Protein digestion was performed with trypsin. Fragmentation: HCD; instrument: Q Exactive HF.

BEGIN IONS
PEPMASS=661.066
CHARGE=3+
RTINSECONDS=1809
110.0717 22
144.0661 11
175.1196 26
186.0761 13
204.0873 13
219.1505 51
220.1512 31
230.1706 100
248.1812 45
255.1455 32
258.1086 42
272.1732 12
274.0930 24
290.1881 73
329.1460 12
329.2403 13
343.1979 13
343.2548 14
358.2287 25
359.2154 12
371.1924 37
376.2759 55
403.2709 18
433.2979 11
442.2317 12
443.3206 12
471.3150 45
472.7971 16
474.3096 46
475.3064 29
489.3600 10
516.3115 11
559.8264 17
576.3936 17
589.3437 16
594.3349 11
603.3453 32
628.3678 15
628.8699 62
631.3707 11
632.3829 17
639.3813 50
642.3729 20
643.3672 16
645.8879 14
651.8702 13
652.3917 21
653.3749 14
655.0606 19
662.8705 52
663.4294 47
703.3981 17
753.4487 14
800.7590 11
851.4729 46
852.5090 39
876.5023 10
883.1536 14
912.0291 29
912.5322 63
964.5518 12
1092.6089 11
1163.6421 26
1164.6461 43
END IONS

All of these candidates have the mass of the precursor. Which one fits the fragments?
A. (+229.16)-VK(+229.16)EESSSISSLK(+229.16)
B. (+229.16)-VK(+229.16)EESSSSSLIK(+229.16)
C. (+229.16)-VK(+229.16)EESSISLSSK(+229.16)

(+229.16)-VK(+229.16)EESSSISSLK(+229.16), listed as A. Matched b and y ion counts: 10 for A, 7 for B and 6 for C.

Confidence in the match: very strong, 99%
Matched peaks: 230.1706 [whole tag], 329.2403 [b1], 376.2759 [y1], 472.7971 [b4^2], 489.3600 [y2], 516.3115 [b5^2], 559.8264 [b6^2], 576.3936 [y3], 594.3349 [b7-H2O^2], 603.3453 [b7^2], 655.0606 [parent-H2O^3], 663.4294 [y4], 703.3981 [b9^2]